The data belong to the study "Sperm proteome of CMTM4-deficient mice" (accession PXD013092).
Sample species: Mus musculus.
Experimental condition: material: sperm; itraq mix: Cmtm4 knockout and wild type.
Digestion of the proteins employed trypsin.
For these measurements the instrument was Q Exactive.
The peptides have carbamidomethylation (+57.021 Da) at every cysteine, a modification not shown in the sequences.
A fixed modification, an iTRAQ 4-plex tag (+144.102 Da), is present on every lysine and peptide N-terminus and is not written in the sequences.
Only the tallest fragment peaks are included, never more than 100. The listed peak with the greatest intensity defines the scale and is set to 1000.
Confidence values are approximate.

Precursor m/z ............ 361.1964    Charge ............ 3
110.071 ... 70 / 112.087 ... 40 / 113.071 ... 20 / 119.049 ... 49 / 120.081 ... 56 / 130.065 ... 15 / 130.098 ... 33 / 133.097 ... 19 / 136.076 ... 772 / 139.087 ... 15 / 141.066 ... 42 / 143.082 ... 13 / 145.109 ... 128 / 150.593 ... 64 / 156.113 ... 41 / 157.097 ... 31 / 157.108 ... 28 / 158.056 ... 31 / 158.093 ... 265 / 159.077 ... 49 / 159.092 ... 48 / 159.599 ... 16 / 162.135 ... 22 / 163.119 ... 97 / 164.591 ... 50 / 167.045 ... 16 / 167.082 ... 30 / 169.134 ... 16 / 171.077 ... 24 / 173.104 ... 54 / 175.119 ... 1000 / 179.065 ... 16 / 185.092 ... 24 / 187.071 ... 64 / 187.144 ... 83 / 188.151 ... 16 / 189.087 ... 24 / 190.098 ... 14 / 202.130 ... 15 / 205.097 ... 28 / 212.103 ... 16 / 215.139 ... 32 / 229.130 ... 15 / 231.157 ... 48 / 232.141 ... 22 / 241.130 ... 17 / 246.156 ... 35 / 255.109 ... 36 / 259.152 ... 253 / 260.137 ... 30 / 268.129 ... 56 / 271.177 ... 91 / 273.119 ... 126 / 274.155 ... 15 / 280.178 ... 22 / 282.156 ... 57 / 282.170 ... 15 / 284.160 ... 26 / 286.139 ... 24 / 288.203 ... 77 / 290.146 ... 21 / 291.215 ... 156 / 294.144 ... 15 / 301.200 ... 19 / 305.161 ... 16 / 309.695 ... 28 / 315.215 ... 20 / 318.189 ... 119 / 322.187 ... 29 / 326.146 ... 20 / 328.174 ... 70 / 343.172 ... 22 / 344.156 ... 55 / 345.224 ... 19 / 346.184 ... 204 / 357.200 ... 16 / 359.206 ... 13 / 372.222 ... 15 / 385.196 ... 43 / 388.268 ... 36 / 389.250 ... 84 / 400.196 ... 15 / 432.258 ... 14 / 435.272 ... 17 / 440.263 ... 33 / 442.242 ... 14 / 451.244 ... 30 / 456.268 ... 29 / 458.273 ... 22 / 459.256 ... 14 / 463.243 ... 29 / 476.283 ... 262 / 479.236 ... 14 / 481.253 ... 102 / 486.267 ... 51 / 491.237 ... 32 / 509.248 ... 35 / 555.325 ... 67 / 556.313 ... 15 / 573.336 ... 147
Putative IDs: {"NSYPSTLR": "99%"}
PTMs: only the fixed ones
Molecular formula: C44[13C]3H76N13[15N]O15
Monoisotopic mass: 1080.5686 Da
Backbone bonds with an ion: 7 of 7
Protein: Tektin-3 (Tekt3, Q6X6Z7)
Organism: Mus musculus
Observed mass: 1080.567 Da
Fragment matches: 112.087 is imm R-NH3; 136.076 is imm Y; 145.109 is intact tag; 157.097 is PS-CO internal; 157.108 is y1-H2O; 158.093 is y1-NH3; 167.082 is PS-H2O internal; 171.077 is ST-H2O internal; 175.119 is y1; 185.092 is PS internal; 187.144 is TL-CO internal; 189.087 is ST internal; 215.139 is TL internal; 231.157 is a1; 259.152 is b1; 268.129 is PST-H2O internal; 271.177 is y2-NH3; 286.139 is PST internal; 288.203 is y2; 318.189 is a2; 328.174 is b2-H2O; 346.184 is b2; 372.222 is y3-NH3; 389.250 is y3; 458.273 is y4-H2O; 459.256 is y4-NH3; 476.283 is y4; 481.253 is a3; 491.237 is b3-H2O; 509.248 is b3; 555.325 is y5-H2O; 556.313 is y5-NH3; 573.336 is y5